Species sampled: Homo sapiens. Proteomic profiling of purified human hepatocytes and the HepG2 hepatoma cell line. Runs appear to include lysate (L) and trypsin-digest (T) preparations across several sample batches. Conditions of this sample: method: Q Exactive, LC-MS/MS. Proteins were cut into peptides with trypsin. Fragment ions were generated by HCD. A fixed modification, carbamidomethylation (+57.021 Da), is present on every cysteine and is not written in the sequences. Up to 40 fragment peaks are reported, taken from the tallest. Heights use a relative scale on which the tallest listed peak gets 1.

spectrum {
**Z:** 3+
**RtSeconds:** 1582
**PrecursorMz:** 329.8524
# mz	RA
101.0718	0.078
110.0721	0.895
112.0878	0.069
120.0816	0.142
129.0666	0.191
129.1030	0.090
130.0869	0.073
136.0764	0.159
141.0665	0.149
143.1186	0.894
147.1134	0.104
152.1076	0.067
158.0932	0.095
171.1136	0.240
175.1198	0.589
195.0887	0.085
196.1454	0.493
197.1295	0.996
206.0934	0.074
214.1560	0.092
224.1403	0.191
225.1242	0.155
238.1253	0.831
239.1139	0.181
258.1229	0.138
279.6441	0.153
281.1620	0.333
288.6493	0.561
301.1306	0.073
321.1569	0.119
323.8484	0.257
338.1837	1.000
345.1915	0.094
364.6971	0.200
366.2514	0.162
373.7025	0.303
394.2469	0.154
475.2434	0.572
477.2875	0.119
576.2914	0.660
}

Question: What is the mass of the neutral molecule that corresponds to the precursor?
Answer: The expression (m/z − 1.00728) × 3 evaluates to 986.535 Da.

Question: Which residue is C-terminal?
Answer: Arginine (R)

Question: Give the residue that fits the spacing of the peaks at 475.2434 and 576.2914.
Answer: Taking the difference yields 101.0480, in agreement with threonine (T), residue mass 101.0477.

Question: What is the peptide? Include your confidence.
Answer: QLGLTHYR
Match confidence: secure

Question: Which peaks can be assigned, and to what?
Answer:
101.0718,a1
110.0721,imm H
112.0878,imm R-NH3
136.0764,imm Y
143.1186,int(LG-CO)
158.0932,y1-NH3
171.1136,int(LG)
175.1198,y1
214.1560,a2
224.1403,b2-H2O
225.1242,b2-NH3
238.1253,y3++
239.1139,int(TH)
279.6441,y4-H2O++
281.1620,b3-H2O
288.6493,y4++
301.1306,int(HY)
321.1569,y2-NH3
323.8484,parent-H2O+++
338.1837,y2
345.1915,y5++
364.6971,y6-H2O++
373.7025,y6++
394.2469,b4-H2O
475.2434,y3
576.2914,y4

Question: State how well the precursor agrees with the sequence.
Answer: +5.7 ppm, based on a calculated m/z of 329.8505.

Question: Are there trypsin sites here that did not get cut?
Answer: Zero missed sites.

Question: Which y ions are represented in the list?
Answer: y1, y2, y3, y4, y5 and y6.